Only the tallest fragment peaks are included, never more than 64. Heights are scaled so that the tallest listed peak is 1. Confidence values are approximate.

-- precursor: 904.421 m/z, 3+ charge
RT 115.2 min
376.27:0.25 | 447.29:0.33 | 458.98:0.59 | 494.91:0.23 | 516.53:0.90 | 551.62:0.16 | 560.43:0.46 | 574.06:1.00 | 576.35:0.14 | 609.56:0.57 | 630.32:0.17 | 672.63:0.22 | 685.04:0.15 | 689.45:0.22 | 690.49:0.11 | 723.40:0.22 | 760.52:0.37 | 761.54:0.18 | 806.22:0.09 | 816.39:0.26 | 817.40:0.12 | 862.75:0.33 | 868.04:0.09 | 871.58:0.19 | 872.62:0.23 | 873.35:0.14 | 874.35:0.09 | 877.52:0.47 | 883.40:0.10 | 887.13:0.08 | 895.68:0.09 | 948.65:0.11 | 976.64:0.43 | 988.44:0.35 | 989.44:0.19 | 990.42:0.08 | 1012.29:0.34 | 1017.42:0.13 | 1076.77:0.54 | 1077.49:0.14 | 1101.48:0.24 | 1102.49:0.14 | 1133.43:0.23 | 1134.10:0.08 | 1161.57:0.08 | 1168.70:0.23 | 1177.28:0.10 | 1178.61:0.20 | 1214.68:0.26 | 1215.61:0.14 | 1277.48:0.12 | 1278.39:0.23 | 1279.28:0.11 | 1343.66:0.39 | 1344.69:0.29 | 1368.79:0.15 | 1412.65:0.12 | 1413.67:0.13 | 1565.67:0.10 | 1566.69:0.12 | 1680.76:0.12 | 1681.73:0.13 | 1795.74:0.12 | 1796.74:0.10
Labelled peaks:
m/z 376.27: y(1)
m/z 447.29: y(2)
m/z 560.43: y(3)
m/z 689.45: y(4)
m/z 760.52: y(5)
m/z 458.98: y(6)++
m/z 516.53: y(7)++
m/z 574.06: y(8)++
m/z 609.56: y(9)++
m/z 1368.79: y(10)
m/z 685.04: y(10)++
m/z 806.22: y(12)++
m/z 862.75: y(13)++
m/z 948.65: y(15)++
m/z 1017.42: y(16)++
m/z 1177.28: y(18)++
m/z 816.39: b(4)
m/z 873.35: b(5)
m/z 988.44: b(6)
m/z 494.91: b(6)++
m/z 1101.48: b(7)
m/z 1214.68: b(8)
m/z 1343.66: b(9)
m/z 1565.67: b(11)
m/z 1680.76: b(12)
m/z 1795.74: b(13)
m/z 976.64: b(14)++
m/z 1012.29: b(15)++
m/z 1076.77: b(16)++
m/z 1133.43: b(17)++
m/z 1168.70: b(18)++
m/z 690.49: y(4) 13C
m/z 761.54: y(5) 13C
m/z 817.40: b(4) 13C
m/z 874.35: b(5) 13C
m/z 989.44: b(6) 13C
m/z 1102.49: b(7) 13C
m/z 1215.61: b(8) 13C
m/z 1344.69: b(9) 13C
m/z 1566.69: b(11) 13C
m/z 1681.73: b(12) 13C
m/z 1796.74: b(13) 13C
Candidate peptides:
- [TMT6plex]-EC[Carbamidomethyl]C[Carbamidomethyl]HGDLLEC[Trioxidation]ADDRAELAK[TMT6plex] (probable, 85%)
- something unlisted (unlikely, 15%)
Modifications: a TMT 6/10/11-plex tag on the N-terminus, carbamidomethylation on C2, carbamidomethylation on C3, trioxidation on C10 and a TMT 6/10/11-plex tag on K19
Calculated monoisotopic mass: 2710.2402 Da
Intensity explained: 77%
From protein: Albumin (Alb, P07724)
Location: 268-286
Species: Mus musculus
Precursor neutral mass: 2710.241 Da
Order not fixed by the main ion series: none

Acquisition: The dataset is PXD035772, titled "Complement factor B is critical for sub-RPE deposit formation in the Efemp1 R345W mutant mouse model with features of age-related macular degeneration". The sample originates from Mus musculus. Protease used: trypsin. Fragmentation was carried out by CID, with Orbitrap Fusion Lumos as the instrument. Fragments were measured at unit resolution, so match them within 0.5 m/z.